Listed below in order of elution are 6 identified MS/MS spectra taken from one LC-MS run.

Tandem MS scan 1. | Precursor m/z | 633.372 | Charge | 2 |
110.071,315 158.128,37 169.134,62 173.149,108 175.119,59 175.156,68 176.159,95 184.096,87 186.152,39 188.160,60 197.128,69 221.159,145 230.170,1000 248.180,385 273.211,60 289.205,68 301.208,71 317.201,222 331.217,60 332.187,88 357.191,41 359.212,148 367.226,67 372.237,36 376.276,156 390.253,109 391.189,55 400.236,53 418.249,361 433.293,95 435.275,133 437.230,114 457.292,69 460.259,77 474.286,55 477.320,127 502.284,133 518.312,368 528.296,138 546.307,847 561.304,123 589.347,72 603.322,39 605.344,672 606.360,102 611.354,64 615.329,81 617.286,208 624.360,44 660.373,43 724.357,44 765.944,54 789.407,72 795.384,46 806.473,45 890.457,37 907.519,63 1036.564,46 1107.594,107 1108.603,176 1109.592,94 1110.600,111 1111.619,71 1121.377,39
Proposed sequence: (+229.16)-ETTVETK(+229.16) 90%
Mods: a TMT 6/10/11-plex tag on the N-terminus and a TMT 6/10/11-plex tag on K7
Theoretical neutral mass: 1264.7280 Da
Bond coverage: 6 of 6
Fragment matches:
230.170 tag ion
376.276 y1
359.212 b1
477.320 y2
561.304 b3
606.360 y3
460.259 b2
589.347 y3-NH3
789.407 b5
907.519 y6
331.217 a1
806.473 y5
624.360 p-H2O++
660.373 b4
890.457 b6

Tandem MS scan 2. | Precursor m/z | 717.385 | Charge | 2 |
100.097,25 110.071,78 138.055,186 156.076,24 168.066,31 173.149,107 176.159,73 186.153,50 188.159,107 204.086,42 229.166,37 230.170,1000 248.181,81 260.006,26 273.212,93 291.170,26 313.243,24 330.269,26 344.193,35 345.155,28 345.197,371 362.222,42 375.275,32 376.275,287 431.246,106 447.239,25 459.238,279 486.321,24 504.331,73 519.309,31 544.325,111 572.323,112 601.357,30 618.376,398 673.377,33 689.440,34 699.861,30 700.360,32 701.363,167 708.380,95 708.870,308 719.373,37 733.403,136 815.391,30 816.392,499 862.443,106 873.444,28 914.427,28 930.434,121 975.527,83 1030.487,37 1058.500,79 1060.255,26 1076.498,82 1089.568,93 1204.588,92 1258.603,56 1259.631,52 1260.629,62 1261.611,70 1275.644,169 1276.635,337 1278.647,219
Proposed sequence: (+229.16)-DNLEDNQK(+229.16) 99%
Mods: a TMT 6/10/11-plex tag on the N-terminus and a TMT 6/10/11-plex tag on K8
Theoretical neutral mass: 1432.7564 Da
Bond coverage: 7 of 7
Fragment matches:
230.170 tag ion
816.392 b5
618.376 y3
345.197 b1
708.870 p-NH3++
376.275 y1
459.238 b2
701.363 b4
733.403 y4
930.434 b6
572.323 b3
544.325 a3
431.246 a2
862.443 y5
708.380 p-H2O++
1089.568 y7
975.527 y6
1058.500 b7
504.331 y2
486.321 y2-H2O

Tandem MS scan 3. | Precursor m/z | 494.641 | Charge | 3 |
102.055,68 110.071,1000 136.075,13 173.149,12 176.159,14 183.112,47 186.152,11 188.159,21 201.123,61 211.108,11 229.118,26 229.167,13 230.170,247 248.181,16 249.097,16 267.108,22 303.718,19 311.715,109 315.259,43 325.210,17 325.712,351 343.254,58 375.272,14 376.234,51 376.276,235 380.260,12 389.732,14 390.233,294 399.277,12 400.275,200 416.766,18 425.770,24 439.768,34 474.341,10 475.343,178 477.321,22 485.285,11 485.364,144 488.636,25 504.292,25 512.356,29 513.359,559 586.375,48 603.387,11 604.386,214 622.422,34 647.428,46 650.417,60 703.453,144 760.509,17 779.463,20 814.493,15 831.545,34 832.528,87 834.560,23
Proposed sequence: (+229.16)-IGLHEVEVK(+229.16) 99%
Mods: a TMT 6/10/11-plex tag on the N-terminus and a TMT 6/10/11-plex tag on K9
Theoretical neutral mass: 1480.9019 Da
Bond coverage: 8 of 8
Fragment matches:
110.071 immonium H
513.359 b3
325.712 b4++
390.233 b5++
230.170 tag ion
376.276 y1
604.386 y3
400.275 b2
475.343 y2
703.453 y4
485.364 a3
102.055 immonium E
201.123 internal EV-CO
650.417 b4
343.254 b1
586.375 y3-H2O
315.259 a1
622.422 a4
439.768 b6++
229.118 internal EV
504.292 b7++
488.636 p-H2O+++
267.108 internal HE
779.463 b5
249.097 internal HE-H2O
814.493 y5-H2O
485.285 y6++
211.108 internal EV-H2O

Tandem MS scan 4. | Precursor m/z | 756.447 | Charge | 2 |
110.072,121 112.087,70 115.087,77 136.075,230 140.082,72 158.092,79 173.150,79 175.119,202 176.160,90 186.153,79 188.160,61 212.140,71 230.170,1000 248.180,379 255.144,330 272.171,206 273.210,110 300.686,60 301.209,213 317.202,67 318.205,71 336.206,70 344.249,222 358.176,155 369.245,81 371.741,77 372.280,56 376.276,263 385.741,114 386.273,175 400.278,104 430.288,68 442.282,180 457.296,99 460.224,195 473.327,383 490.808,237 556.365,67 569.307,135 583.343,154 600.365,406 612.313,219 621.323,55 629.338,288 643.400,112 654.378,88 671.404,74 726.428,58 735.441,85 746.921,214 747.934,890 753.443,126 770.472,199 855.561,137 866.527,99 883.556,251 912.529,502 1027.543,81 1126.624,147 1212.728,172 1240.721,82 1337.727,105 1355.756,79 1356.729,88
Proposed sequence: (+229.16)-RVDAVIPPYPR 99%
Mods: a TMT 6/10/11-plex tag on the N-terminus
Theoretical neutral mass: 1510.8823 Da
Bond coverage: 8 of 10
Fragment matches:
230.170 tag ion
747.934 p-NH3++
912.529 y8
600.365 b3
255.144 y2-NH3
629.338 y5
883.556 b6
490.808 b7++
136.075 immonium Y
612.313 y5-NH3
272.171 y2
175.119 y1
770.472 b5
442.282 b6++
386.273 b1
1212.728 a9
358.176 internal PPY
583.343 b3-NH3
1126.624 y10
855.561 a6
753.443 b5-NH3
385.741 b5++
866.527 b6-NH3
654.378 b4-NH3
1240.721 b9
158.092 y1-NH3
671.404 b4
112.087 immonium R-NH3

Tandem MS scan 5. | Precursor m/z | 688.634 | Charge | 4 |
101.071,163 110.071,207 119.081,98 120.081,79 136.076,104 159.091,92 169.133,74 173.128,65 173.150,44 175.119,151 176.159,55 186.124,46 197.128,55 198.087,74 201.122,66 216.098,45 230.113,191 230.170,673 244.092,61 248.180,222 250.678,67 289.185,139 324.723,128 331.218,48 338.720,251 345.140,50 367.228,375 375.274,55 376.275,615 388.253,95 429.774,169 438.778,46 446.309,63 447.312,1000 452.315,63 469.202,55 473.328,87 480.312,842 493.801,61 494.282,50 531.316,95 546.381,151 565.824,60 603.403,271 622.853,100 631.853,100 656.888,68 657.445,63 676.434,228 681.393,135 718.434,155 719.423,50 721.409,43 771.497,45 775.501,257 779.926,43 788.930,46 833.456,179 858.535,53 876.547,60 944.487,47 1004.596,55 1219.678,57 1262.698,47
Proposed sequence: (+229.16)-HIPVVTQGSNVQSLTQDDGVAK(+229.16) 99%
Mods: a TMT 6/10/11-plex tag on the N-terminus and a TMT 6/10/11-plex tag on K22
Theoretical neutral mass: 2750.4969 Da
Bond coverage: 17 of 21
Fragment matches:
447.312 y2
480.312 b2
230.170 tag ion
376.275 y1
367.228 b1
603.403 y4
775.501 b5
338.720 b4++
676.434 b4
110.071 immonium H
230.113 internal TQ
833.456 y6
429.774 b6-H2O++
101.071 immonium Q
718.434 y5
546.381 y3
289.185 b3++
681.393 b11++
631.853 b10++
622.853 b10-H2O++
531.316 b8++
388.253 b5++
169.133 internal PV-CO
198.087 internal QS-H2O
201.122 internal VT
173.128 internal VT-CO
452.315 a2
244.092 internal QD
493.801 b7-H2O++
876.547 b6
565.824 b9-H2O++
197.128 internal PV
1004.596 b7
858.535 b6-H2O
345.140 internal TQD
1262.698 b10
944.487 y7-NH3
438.778 b6++
788.930 b13++
216.098 internal QS
779.926 b13-H2O++

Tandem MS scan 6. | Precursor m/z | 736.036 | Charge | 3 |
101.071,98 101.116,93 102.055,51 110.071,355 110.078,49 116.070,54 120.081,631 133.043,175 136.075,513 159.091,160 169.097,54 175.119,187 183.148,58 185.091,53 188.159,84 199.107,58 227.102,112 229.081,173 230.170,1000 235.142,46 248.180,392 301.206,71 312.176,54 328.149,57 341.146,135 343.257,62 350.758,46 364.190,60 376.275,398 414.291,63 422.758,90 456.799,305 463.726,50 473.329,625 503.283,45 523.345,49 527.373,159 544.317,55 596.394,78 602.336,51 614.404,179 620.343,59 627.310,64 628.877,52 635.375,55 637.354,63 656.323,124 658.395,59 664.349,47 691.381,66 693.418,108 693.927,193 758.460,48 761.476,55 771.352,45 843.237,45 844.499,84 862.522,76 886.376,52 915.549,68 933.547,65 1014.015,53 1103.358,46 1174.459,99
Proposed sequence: (+229.16)-ALLSFTAVC(+57.02)QDDGTWHR 99%
Mods: a TMT 6/10/11-plex tag on the N-terminus and carbamidomethylation on C9
Theoretical neutral mass: 2205.0840 Da
Bond coverage: 13 of 16
Fragment matches:
230.170 tag ion
120.081 immonium F
110.071 immonium H
175.119 y1
614.404 b4
133.043 immonium C(cam)
159.091 immonium W
527.373 b3
656.323 y5
1174.459 y9
101.071 immonium Q
844.499 b6-H2O
596.394 b4-H2O
862.522 b6
301.206 b1
915.549 b7-H2O
933.547 b7
414.291 b2
761.476 b5
312.176 y2
886.376 y7
771.352 y6

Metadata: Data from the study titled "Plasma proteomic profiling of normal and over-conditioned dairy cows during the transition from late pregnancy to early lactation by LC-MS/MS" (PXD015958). Species of origin: Bos taurus. Recorded for this sample: strain: Holstein; material: blood plasma. The enzyme used for digestion was trypsin. Instrument: Q Exactive Plus.